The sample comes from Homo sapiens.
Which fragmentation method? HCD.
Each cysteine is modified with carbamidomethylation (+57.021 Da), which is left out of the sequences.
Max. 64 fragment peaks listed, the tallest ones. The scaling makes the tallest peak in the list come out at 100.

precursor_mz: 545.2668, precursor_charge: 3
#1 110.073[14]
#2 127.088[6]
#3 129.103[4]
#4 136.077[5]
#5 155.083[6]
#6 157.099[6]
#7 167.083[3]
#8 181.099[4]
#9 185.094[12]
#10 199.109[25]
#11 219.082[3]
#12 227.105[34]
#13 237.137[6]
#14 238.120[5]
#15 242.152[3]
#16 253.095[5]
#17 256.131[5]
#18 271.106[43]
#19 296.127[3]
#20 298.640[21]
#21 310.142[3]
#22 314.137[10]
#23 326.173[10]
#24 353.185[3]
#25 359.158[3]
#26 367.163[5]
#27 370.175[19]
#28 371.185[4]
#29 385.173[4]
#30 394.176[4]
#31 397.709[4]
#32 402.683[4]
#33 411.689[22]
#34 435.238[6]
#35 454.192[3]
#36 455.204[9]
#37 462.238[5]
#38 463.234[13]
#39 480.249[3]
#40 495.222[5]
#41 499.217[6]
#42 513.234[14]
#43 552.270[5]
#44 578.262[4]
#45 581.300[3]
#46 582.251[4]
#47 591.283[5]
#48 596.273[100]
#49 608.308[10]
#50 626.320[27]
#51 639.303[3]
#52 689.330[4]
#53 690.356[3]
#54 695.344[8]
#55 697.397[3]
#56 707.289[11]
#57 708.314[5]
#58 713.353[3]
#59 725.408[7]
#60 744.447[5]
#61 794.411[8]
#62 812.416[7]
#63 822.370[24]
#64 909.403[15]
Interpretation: GPTEQLVSPEPEVHD [firm, 99%]
Mods: none
Chemical formula: C70H108N18O27
Monoisotopic mass: 1632.7631 Da
Error: +9.4 ppm
Bonds covered: 11 of 14
Protein match: Protein phosphatase 1A (PPM1A, P35813)
Protein's organism: Homo sapiens
Precursor neutral mass: 1632.779 Da
What each peak is:
y5 596.273
y2 271.106
internal-PE 227.105
b6 626.320
internal-PT 199.109
y7 822.370
y7++ 411.689
y5++ 298.640
y3 370.175
y8 909.403
b5 513.234
imm. H 110.073
internal-PEVH 463.234
internal-SP 185.094
b6-H2O 608.308
internal-PEV 326.173
internal-SPE 314.137
y8++ 455.204
b8-H2O 794.411
b8 812.416
a2 127.088
y4 499.217
b2 155.083
internal-VH 237.137
internal-SP-CO 157.099
b4-H2O 367.163
b3 256.131
b3-H2O 238.120
y2-H2O 253.095
b5-H2O 495.222
internal-PEPEV 552.270
y5-H2O 578.262
internal-PEPEVH 689.330
b4 385.173
internal-PT-H2O 181.099
y7-H2O++ 402.683
internal-SPE-H2O 296.127
internal-SP-H2O 167.083
internal-QL 242.152
internal-TEQ 359.158